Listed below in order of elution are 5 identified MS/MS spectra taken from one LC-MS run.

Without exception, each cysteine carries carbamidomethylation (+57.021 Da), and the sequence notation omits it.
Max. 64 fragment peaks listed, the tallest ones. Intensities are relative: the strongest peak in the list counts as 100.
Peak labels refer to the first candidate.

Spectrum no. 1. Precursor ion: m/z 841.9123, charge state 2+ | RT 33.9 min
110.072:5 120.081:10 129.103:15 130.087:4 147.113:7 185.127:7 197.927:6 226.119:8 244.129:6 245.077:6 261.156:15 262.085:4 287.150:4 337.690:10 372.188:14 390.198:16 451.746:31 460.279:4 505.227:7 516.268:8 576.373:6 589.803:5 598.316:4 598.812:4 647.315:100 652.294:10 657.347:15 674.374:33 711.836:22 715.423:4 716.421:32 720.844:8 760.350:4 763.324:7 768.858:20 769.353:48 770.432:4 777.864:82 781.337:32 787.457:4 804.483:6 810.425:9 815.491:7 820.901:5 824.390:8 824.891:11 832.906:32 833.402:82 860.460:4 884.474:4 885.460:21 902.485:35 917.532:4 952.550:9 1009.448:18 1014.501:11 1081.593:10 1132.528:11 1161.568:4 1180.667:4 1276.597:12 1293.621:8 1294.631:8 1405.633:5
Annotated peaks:
m/z 147.11: y1 +K
m/z 261.16: y2 +N
m/z 390.20: y3 +E
m/z 505.23: y4 +D
m/z 652.29: y5 +F
m/z 781.34: y6 +E
m/z 1009.45: y8 +ID
m/z 460.28: b3 +FRR
m/z 674.37: b5 +VD
m/z 787.46: b6 +I
m/z 902.49: b7 +D
m/z 451.75: b7++
m/z 516.27: b8++ +E
m/z 589.80: b9++ +F
m/z 1293.62: b10 +D
m/z 647.32: b10++
m/z 711.84: b11++ +E
m/z 768.86: b12++ +N
m/z 129.10: y1-H2O
m/z 130.09: y1-NH3
m/z 244.13: y2-NH3
m/z 372.19: y3-H2O
m/z 763.32: y6-H2O
m/z 287.15: b2-NH3
m/z 657.35: b5-NH3
m/z 770.43: b6-NH3
m/z 884.47: b7-H2O
m/z 885.46: b7-NH3
m/z 1014.50: b8-NH3
m/z 1161.57: b9-NH3
m/z 1276.60: b10-NH3
m/z 1405.63: b11-NH3
m/z 760.35: b12-NH3++
m/z 832.91: p-H2O++
m/z 833.40: p-NH3++
m/z 245.08: internal DE
m/z 120.08: Imm-F
m/z 1294.63: b10 isotope
Best hit: FRRVDIDEFDENK
Estimated probability: 99%
Calculated mass: 1681.8060 Da; Matched intensity: 67%; Organism: Homo sapiens

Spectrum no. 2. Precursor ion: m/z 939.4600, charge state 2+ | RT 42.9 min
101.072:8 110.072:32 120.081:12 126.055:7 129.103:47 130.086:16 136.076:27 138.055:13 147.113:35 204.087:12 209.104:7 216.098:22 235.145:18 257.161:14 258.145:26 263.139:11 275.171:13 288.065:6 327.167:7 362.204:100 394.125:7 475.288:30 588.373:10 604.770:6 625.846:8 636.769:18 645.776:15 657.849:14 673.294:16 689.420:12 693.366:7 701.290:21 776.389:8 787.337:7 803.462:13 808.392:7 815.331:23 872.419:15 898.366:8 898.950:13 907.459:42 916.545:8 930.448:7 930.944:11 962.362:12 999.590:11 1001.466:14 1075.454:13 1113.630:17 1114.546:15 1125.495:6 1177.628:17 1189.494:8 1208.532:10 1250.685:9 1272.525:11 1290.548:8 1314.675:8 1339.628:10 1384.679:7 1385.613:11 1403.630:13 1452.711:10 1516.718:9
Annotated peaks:
m/z 147.11: y1 +K
m/z 275.17: y2 +Q
m/z 362.20: y3 +S
m/z 475.29: y4 +I
m/z 588.37: y5 +L
m/z 689.42: y6 +T
m/z 803.46: y7 +N
m/z 916.55: y8 +L
m/z 1177.63: y10 +NM(ox)
m/z 1314.68: y11 +H
m/z 657.85: y11++
m/z 693.37: y12++ +A
m/z 808.39: y14++ +DD
m/z 263.14: b2 +VY
m/z 701.29: b6
m/z 815.33: b7 +N
m/z 962.36: b8 +M(ox)
m/z 1075.45: b9 +L
m/z 1189.49: b10 +N
m/z 1290.55: b11 +T
m/z 645.78: b11++
m/z 1403.63: b12 +L
m/z 1516.72: b13 +I
m/z 129.10: y1-H2O
m/z 130.09: y1-NH3
m/z 257.16: y2-H2O
m/z 258.15: y2-NH3
m/z 999.59: y9-CH4SO
m/z 1113.63: y10-CH4SO
m/z 1250.69: y11-CH4SO
m/z 625.85: y11-CH4SO++
m/z 776.39: y14-CH4SO++
m/z 898.37: b8-CH4SO
m/z 1125.50: b10-CH4SO
m/z 1272.53: b11-H2O
m/z 636.77: b11-H2O++
m/z 1339.63: b12-CH4SO
m/z 1385.61: b12-H2O
m/z 1452.71: b13-CH4SO
m/z 235.15: a2
m/z 673.29: a6
m/z 787.34: a7
m/z 907.46: p-CH4SO++
m/z 930.45: p-H2O++
m/z 930.94: p-NH3++
m/z 209.10: internal AH
m/z 216.10: internal NT
m/z 394.13: internal YDD
m/z 101.07: Imm-Q
m/z 110.07: Imm-H
m/z 136.08: Imm-Y
Best hit: VYDDAHNM(ox)LNTLISQK
Estimated probability: 99%
Calculated mass: 1876.8989 Da; Matched intensity: 86%; Organism: Homo sapiens

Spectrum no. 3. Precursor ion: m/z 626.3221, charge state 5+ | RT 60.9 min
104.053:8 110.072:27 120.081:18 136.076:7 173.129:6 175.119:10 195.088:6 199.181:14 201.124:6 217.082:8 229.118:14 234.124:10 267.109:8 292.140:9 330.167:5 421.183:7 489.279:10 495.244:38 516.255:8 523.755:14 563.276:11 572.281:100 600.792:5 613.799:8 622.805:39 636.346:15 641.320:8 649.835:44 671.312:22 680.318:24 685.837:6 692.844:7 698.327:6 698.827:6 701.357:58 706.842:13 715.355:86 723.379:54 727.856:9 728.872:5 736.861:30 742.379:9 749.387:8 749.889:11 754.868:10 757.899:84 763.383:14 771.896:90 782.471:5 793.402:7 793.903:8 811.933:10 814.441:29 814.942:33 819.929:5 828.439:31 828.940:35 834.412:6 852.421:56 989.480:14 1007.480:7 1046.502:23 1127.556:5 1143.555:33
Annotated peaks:
m/z 175.12: y1 +R
m/z 489.28: y4 +SNL
m/z 636.35: y5 +F
m/z 723.38: y6 +S
m/z 852.42: y7 +E
m/z 989.48: y8 +H
m/z 495.24: y8++
m/z 1046.50: y9 +G
m/z 523.76: y9++
m/z 1143.56: y10 +P
m/z 572.28: y10++
m/z 622.81: y11++ +T
m/z 680.32: y12++ +D
m/z 736.86: y13++ +I
m/z 793.40: y14++ +I
m/z 516.26: b8++
m/z 649.84: b11++ +IPG
m/z 715.36: b12++ +M
m/z 771.90: b13++ +L
m/z 828.44: b14++ +I
m/z 834.41: y7-H2O
m/z 563.28: y10-H2O++
m/z 613.80: y11-H2O++
m/z 671.31: y12-H2O++
m/z 727.86: y13-H2O++
m/z 1127.56: b9-NH3
m/z 641.32: b11-NH3++
m/z 706.84: b12-NH3++
m/z 763.38: b13-NH3++
m/z 819.93: b14-NH3++
m/z 234.12: a2
m/z 195.09: internal GH
m/z 201.12: internal ID-CO
m/z 217.08: internal DT
m/z 229.12: internal ID
m/z 267.11: internal HE
m/z 292.14: internal PGH
m/z 330.17: internal IDT
m/z 421.18: internal PGHE
m/z 104.05: Imm-M
m/z 110.07: Imm-H
m/z 120.08: Imm-F
m/z 793.90: y14++ isotope
m/z 828.94: b14++ isotope
Best hit: NFDRENVRIPGMLIIDTPGHESFSNLR
Estimated probability: 99%
Calculated mass: 3126.5669 Da; Matched intensity: 75%; Organism: Homo sapiens

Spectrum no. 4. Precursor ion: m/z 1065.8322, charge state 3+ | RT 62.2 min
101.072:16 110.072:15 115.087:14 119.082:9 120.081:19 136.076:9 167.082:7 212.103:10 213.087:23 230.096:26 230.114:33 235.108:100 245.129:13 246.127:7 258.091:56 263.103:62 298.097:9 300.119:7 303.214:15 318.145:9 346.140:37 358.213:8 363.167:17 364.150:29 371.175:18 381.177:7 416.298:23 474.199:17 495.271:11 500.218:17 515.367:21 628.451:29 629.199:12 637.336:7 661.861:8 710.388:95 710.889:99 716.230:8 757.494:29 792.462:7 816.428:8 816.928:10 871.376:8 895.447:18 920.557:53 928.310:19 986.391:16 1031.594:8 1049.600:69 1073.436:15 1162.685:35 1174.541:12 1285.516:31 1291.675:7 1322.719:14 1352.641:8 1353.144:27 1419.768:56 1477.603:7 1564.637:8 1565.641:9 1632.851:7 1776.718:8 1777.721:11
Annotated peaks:
m/z 303.21: y2 +RK
m/z 416.30: y3 +L
m/z 515.37: y4 +V
m/z 628.45: y5 +L
m/z 757.49: y6 +E
m/z 920.56: y7 +Y
m/z 1049.60: y8 +E
m/z 1162.69: y9 +I
m/z 1322.72: y10 +C
m/z 661.86: y10++
m/z 1419.77: y11 +P
m/z 710.39: y11++
m/z 816.43: y13++ +PD
m/z 1352.64: y22++
m/z 263.10: b2 +DF
m/z 364.15: b3 +T
m/z 1477.60: b12
m/z 1564.64: b13 +S
m/z 1776.72: b15 +PD
m/z 1031.59: y8-H2O
m/z 346.14: b3-H2O
m/z 474.20: b4-H2O
m/z 235.11: a2
m/z 212.10: internal TQ-H2O
m/z 213.09: internal PD
m/z 230.10: internal PC-CO
m/z 230.11: internal TQ
m/z 245.13: internal PF
m/z 258.09: internal PC
m/z 298.10: internal HC
m/z 300.12: internal DSP
m/z 358.21: internal PFI
m/z 371.18: internal PCI
m/z 495.27: internal PFIH
m/z 500.22: internal PCIE
m/z 101.07: Imm-Q
m/z 110.07: Imm-H
m/z 120.08: Imm-F
m/z 136.08: Imm-Y
m/z 710.89: y11++ isotope
m/z 816.93: y13++ isotope
m/z 1565.64: b13 isotope
m/z 1777.72: b15 isotope
Best hit: DFTQPFIHCTDDSPDPCIEYELVLRK
Estimated probability: 99%
Calculated mass: 3194.4689 Da; Matched intensity: 81%; Organism: Homo sapiens

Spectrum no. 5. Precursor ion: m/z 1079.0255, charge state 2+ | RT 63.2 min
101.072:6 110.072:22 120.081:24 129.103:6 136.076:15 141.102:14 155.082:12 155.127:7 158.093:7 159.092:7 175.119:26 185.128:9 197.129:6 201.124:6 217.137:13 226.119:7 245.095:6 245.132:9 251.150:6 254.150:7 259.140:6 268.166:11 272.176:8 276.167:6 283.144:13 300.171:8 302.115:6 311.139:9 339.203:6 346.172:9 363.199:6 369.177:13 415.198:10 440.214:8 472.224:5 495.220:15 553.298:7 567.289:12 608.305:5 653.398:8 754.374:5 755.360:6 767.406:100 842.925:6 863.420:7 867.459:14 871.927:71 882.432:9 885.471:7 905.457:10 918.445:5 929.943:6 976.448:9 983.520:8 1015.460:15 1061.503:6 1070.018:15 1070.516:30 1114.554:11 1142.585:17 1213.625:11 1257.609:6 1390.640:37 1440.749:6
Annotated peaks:
m/z 175.12: y1 +R
m/z 276.17: y2 +T
m/z 363.20: y3 +S
m/z 567.29: y5 +GF
m/z 767.41: y7 +SL
m/z 882.43: y8 +D
m/z 1142.59: y10 +FL
m/z 1257.61: y11 +D
m/z 871.93: y16++
m/z 300.17: b2 +IW
m/z 415.20: b3 +D
m/z 1015.46: b9
m/z 1390.64: b12 +FLD
m/z 158.09: y1-NH3
m/z 259.14: y2-NH3
m/z 346.17: y3-NH3
m/z 863.42: y16-NH3++
m/z 272.18: a2
m/z 1070.02: p-H2O++
m/z 1070.52: p-NH3++
m/z 201.12: internal SL
m/z 302.12: internal WD
m/z 120.08: Imm-F
m/z 159.09: Imm-W
Best hit: IWDANGSRDFLDSLGFSTR
Estimated probability: 99%
Calculated mass: 2156.0287 Da; Matched intensity: 56%; Organism: Homo sapiens

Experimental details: Organism(s): Homo sapiens. Conditions of this sample: strain: HEK293; material: cells; extract: total proteome; method: SILAC labelling; fraction: 11. The digestion used trypsin. Fragmentation type: HCD.